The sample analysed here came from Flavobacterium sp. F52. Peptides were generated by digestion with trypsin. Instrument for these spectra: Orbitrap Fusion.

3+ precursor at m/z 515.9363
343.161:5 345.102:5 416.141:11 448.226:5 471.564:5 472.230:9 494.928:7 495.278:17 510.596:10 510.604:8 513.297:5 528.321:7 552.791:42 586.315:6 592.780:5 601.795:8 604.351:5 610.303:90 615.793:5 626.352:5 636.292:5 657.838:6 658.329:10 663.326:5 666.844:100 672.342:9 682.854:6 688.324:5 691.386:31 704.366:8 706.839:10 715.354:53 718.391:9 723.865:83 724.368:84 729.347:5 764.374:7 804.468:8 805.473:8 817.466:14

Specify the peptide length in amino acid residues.
Peptide length = 13 residues.

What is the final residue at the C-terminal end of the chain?
K, that is, lysine.

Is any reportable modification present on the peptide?
None.

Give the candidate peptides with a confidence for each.
1) VNIDDNALYRQPK (almost certain, 99%)

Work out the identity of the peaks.
y4 (528.321), y5 (691.386), y6 (804.468), y8^2 (495.278), y9^2 (552.791), y10^2 (610.303), y11^2 (666.844), y12^2 (723.865), y10-17^2 (601.795), y11-18^2 (657.838), y11-17^2 (658.329), y12-17^2 (715.354), internal NID (343.161), internal DDN (345.102), internal DDNA (416.141), internal YRQ (448.226), y12^2 13C (724.368)

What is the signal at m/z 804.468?
That peak, m/z 804.468, is y6: the last 6 residues (LYRQPK), charge 1+.